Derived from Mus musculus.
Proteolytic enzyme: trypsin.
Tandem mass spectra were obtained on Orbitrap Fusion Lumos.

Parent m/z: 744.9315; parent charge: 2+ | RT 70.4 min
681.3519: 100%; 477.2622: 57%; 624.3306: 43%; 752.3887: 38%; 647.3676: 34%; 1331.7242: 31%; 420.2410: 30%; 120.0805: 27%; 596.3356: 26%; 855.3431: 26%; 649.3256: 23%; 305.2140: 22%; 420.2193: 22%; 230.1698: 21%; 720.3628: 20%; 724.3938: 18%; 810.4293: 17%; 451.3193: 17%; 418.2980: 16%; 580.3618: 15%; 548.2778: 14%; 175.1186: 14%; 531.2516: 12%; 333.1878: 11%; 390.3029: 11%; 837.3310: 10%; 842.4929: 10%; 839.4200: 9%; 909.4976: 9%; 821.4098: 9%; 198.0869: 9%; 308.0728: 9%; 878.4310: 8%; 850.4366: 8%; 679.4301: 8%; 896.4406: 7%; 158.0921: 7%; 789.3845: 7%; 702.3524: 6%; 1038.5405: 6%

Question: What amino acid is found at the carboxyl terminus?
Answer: K = lysine.

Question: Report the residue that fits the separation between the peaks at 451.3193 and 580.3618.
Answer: The spacing comes out at 129.0425. That corresponds to glutamate (E), residue mass 129.0426.

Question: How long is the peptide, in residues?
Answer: It has 7 residues.

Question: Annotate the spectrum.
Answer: 451.32 (y1 +K(tmtpro)); 580.36 (y2 +E); 679.43 (y3 +V); 842.49 (y4 +Y); 418.30 (b1 +(tmtpro)-I); 647.37 (b3 +ND); 810.43 (b4 +Y); 909.50 (b5 +V); 1038.54 (b6 +E); 390.30 (a1); 305.21 (tag ion)

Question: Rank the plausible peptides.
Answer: (tmtpro)-INDYVEK(tmtpro), high